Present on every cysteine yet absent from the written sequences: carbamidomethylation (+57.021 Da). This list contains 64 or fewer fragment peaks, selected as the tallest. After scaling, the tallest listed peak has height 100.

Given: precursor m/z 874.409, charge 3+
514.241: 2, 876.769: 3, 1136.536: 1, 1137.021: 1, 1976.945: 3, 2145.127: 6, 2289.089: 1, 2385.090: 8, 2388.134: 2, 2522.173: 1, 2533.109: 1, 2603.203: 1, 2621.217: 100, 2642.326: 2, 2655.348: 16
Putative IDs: {"VHNYMSPTFCDHCGSLLWGLVK": "60%"}
Measured neutral mass: 2620.205 Da
Marked peaks:
514.241  b4
1976.945  y17
2385.090  y20
2522.173  y21
2621.217  precursor

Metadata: In terms of species, the sample is from Homo sapiens. Proteins were subjected to digestion with trypsin. Spectrometer: timsTOF Pro. Peaks come from MaxQuant's processed lists, in which most multiply charged fragments are given as 1+.